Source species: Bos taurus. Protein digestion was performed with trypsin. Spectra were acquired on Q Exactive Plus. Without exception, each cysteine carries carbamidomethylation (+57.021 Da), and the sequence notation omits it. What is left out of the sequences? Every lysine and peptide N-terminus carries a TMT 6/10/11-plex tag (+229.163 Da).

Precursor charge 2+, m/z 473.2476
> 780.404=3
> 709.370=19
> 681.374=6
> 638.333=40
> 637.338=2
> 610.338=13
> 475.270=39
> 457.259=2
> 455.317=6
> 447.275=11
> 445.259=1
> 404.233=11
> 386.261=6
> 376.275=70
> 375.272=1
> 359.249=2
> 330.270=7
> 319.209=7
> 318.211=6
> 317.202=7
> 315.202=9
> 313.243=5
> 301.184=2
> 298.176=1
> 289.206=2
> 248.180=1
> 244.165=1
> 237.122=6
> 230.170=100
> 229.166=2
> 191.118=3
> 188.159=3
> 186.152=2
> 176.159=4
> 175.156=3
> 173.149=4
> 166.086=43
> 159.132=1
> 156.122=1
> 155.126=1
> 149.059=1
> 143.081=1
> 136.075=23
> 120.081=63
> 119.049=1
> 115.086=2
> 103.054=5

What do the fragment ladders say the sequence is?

Precursor neutral mass is 944.481 Da (m/z 473.2476, charge state 2+).

The b series is read from the N-terminus and starts from a proton (1.007):
b1 317.202: +316.195 = S with the terminal +229.16
b2 404.233: +87.031 = S
b3 475.270: +71.037 = A
b4 638.333: +163.063 = Y
b5 709.370: +71.037 = A
b6 780.404: +71.034 = A
What remains between the final b ion and the whole peptide (MH+, less water)? 147.07 = F

Matched to SSAYAAF, 944.481 Da calc.

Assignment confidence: 0.98
Peak identities:
166.09: y1+
237.12: y2+
317.20: b1+
404.23: b2+
475.27: b3+
638.33: b4+
709.37: b5+
780.40: b6+
457.26: b3-H2O+
289.21: a1+
447.28: a3+
610.34: a4+
681.37: a5+
115.09: internal AA-CO
143.08: internal AA
120.08: imm. F
136.08: imm. Y
230.17: whole tag